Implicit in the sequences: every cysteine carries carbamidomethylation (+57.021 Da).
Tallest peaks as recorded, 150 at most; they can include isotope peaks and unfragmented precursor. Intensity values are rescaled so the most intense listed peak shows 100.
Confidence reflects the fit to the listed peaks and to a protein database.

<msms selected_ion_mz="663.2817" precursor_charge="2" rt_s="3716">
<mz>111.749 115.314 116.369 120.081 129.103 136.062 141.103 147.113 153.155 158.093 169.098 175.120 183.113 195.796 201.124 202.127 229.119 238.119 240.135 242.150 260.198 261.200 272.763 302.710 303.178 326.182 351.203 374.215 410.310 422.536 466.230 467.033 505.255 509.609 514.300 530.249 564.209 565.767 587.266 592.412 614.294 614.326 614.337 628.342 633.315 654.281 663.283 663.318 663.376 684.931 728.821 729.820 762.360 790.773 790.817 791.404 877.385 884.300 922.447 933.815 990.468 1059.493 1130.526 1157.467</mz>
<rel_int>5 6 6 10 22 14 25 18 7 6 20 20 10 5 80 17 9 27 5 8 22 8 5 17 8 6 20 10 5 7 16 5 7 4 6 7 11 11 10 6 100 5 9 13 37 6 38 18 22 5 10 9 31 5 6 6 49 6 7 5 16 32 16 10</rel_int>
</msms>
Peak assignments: a(2) (141.10), y(1)-NH3 (158.09), b(2) (169.10), y(1) (175.12), int LD-CO (201.12), int LD-CO 13C (202.13), int LD (229.12), b(3)-H3PO4 (238.12), y(3) (303.18), b(4)-H3PO4 (351.20), y(4) (374.22), b(5)-H3PO4 (466.23), y(5) (505.26), y(11)-H3PO4(2+) (530.25), b(5) (564.21), y(12)-H3PO4(2+) (565.77), precursor-H3PO4(2+) (614.29), y(7) (633.32), precursor-H2O(2+) (654.28), precursor(2+) (663.28), y(8) (762.36), y(9) (877.39), y(10) (990.47), y(11)-H3PO4 (1059.49), y(12)-H3PO4 (1130.53), y(11) (1157.47)
Suggested sequence: PAS[Phospho]LDEGAMAGAR
Confidence: almost certain, 99%
Lower-ranked matches: none in contention
Mods: phosphorylation on S3 | Formula: C50H85N16O22PS | Matched intensity: 65% | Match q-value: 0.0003 | Source protein: IQ motif and SEC7 domain-containing protein 2 (IQSEC2, Q5JU85) | Order taken from the database: P1-A2, G7-A8, G11-A12

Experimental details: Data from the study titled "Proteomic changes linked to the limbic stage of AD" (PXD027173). This one is from Homo sapiens. Sample conditions: material: brain tissue, hippocampal formation; clinical group: Alzheimer's disease (Braak stage III-IV); extract: Fe(III)-IMAC phosphopeptide enrichment. Enzymatic digestion was performed using trypsin. Data were collected with HCD fragmentation on Q Exactive HF.